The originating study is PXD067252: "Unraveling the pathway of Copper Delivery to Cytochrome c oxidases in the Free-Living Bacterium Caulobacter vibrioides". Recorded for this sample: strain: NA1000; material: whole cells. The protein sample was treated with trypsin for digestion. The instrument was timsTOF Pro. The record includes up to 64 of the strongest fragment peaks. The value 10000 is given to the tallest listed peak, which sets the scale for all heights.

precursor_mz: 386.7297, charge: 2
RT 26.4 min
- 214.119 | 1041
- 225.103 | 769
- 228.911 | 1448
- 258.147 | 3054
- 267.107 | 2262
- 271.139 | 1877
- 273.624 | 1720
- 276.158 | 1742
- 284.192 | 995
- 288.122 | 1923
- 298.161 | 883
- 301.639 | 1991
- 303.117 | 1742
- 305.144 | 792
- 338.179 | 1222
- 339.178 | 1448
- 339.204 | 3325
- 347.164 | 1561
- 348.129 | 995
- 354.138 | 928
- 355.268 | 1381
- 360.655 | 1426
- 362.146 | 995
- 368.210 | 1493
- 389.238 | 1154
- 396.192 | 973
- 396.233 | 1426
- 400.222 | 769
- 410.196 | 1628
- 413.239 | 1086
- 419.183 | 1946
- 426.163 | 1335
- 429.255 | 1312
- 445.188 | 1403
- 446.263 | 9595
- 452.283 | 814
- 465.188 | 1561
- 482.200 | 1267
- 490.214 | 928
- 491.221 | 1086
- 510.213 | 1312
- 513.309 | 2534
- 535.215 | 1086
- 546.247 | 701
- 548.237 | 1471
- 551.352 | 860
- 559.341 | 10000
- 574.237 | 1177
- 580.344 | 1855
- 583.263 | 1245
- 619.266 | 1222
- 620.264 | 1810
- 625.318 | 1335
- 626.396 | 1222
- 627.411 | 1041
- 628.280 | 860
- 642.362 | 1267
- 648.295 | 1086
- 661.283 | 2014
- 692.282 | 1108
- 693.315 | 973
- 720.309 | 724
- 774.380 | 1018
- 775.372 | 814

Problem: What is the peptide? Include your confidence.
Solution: GGVLGIEK - 0.95

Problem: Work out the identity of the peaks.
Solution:
b3: 214.119
y2-H2O: 258.147
y2: 276.158
y3: 389.238
internal LGIE: 413.239
y4: 446.263
y5: 559.341

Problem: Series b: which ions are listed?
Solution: b3.

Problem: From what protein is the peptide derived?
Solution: cytochrome-c oxidase (coxC, A0A0H3CF49), residues 38 to 45.

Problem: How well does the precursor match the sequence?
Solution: Calc. m/z 386.7318, error -5.4 ppm.